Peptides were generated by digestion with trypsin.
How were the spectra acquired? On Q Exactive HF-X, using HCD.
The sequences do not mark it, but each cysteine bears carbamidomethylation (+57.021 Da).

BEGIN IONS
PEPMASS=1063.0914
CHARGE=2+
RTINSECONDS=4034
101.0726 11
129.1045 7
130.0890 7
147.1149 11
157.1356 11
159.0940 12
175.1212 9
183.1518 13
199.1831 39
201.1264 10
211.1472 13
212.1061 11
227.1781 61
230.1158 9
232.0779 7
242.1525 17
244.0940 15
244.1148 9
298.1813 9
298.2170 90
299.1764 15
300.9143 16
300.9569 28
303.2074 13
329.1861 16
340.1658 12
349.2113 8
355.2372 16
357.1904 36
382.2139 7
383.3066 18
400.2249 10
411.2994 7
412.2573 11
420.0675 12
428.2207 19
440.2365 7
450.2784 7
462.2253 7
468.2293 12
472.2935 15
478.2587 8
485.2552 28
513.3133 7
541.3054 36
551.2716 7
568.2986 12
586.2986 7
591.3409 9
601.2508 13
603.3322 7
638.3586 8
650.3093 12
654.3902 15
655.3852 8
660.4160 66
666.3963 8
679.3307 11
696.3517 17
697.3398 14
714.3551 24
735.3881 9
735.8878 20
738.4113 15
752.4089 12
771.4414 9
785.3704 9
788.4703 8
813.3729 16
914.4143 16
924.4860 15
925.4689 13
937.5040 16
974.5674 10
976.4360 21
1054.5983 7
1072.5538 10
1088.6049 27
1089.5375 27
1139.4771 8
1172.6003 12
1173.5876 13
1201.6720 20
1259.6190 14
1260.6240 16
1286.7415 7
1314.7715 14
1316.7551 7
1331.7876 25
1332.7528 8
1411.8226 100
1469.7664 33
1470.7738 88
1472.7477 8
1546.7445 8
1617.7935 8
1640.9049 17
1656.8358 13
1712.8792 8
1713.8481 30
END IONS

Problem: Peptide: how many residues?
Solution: It contains 18 residues.

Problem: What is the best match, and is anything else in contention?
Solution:
1) WGLQTQPIINWQPLFGVK	highly likely, 90%

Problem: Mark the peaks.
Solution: 1411.8226 (y_12), 660.4160 (y_6), 357.1904 (b_3), 485.2552 (b_4), 1088.6049 (y_9), 714.3551 (b_6), 1201.6720 (y_10), 696.3517 (b_6-H2O), 1640.9049 (y_14), 924.4860 (b_8), 299.1764 (int. GLQ), 1314.7715 (y_11), 697.3398 (b_6-NH3), 303.2074 (y_3), 568.2986 (b_5-H2O), 468.2293 (b_4-NH3), 159.0940 (W immonium), 101.0726 (Q immonium), 147.1149 (y_1), 974.5674 (y_8), 400.2249 (int. GLQT), 771.4414 (y_7-NH3), 244.1148 (b_2), 788.4703 (y_7), 1054.5983 (parent-NH3 2+), 450.2784 (y_4), 130.0890 (y_1-NH3), 586.2986 (b_5), 129.1045 (y_1-H2O)
Likely co-fragmented peptide: LIAIGGEPLSTFGEFLETTK (2+, m/z 1062.08): 227.1781 (b_2), 298.2170 (b_3), 349.2113 (y_3), 411.2994 (b_4), 478.2587 (y_4), 591.3409 (y_5), 654.3902 (b_7), 738.4113 (y_6), 1172.6003 (y_10), 1259.6190 (y_11), 1469.7664 (y_13)